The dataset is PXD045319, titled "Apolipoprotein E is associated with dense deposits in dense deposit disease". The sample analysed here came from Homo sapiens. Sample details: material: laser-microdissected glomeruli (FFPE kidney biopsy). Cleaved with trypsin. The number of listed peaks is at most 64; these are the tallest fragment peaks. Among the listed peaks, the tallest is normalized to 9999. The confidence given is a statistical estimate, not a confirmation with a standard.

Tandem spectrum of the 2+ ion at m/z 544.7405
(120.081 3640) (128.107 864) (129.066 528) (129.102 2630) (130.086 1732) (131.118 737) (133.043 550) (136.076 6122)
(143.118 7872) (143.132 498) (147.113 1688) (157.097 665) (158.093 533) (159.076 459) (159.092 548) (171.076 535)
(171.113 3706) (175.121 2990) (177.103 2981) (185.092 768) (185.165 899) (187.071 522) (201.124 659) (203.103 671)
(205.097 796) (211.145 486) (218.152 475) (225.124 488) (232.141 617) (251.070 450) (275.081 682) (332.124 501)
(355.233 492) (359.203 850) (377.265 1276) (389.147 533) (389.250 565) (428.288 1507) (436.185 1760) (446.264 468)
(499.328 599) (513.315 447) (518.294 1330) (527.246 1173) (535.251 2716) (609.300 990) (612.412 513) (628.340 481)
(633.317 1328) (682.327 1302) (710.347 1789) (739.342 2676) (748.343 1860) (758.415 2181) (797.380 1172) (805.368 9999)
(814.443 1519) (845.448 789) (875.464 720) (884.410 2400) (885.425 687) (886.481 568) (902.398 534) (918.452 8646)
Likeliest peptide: EGYGFVC[Carbamidomethyl]EK
Confidence: 0.99
Runners-up: n/a
Mods: carbamidomethylation on C7
Elemental formula: C48H69N11O16S
Error: +1.8 ppm
Share of listed intensity explained: 27%
Species: Homo sapiens
Order not fixed by the main ion series: E1-G2, C7-E8
Peak identities: 120.081 Imm-F; 129.102 y1-H2O; 130.086 y1-NH3; 133.043 Imm-C(cam); 136.076 Imm-Y; 147.113 y1; 159.076 a2; 187.071 b2; 332.124 b3-H2O; 389.147 b4-H2O; 436.185 y3; 535.251 y4; 682.327 y5; 739.342 y6; 902.398 y7